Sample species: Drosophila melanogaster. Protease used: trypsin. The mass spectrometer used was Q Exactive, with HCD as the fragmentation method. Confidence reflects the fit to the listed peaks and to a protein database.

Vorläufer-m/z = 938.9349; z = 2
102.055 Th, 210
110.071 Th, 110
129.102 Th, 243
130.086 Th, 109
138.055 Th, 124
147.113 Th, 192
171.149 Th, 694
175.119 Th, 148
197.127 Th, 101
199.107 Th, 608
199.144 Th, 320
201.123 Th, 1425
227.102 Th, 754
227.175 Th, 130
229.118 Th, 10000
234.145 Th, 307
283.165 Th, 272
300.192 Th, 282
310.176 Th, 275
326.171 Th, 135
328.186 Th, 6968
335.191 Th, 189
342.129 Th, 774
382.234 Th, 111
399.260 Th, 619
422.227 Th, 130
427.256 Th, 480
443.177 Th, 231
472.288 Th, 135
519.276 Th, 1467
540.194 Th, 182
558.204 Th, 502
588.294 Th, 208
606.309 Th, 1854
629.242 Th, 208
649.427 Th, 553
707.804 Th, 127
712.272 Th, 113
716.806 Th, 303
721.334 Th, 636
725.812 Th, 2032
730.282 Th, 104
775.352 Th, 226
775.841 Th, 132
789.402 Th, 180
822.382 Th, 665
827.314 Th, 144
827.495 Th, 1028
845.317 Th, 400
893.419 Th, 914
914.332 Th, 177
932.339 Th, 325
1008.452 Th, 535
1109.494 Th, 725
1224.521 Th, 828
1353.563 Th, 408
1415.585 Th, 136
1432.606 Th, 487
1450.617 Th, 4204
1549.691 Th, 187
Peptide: VEVVPEDTDATDSPSTSK
Probability correct: 99%
Alternative assignments: nothing close
Mods: none
Formula: C77H125N19O35
Calculated monoisotopic mass: 1875.8585 Da
Error: -1.8 ppm
Intensity explained: 90%
Cleavages seen: 16 of 17
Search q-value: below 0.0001
Source protein: Zinc finger protein 593 homolog (CG3224, Q9W3Y0)
Measured neutral mass: 1875.855 Da
Order not shown by the fragments: V1-E2
Marked peaks:
147.113 y1
234.145 y2
335.191 y3
422.227 y4
519.276 y5
606.309 y6
721.334 y7
822.382 y8
893.419 y9
1008.452 y10
1109.494 y11
1224.521 y12
1353.563 y13
1450.617 y14
725.812 y14^2
1549.691 y15
775.352 y15^2
229.118 b2
328.186 b3
427.256 b4
129.102 y1-H2O
130.086 y1-NH3
588.294 y6-H2O
1432.606 y14-H2O
716.806 y14-H2O^2
310.176 b3-H2O
201.123 a2
300.192 a3
399.260 a4
171.149 int. VV-CO
197.127 int. VP
199.107 int. PE-CO
199.144 int. VV
227.102 int. PE
326.171 int. VPE
342.129 int. PED
443.177 int. PEDT
558.204 int. PEDTD
629.242 int. PEDTDA
102.055 E immonium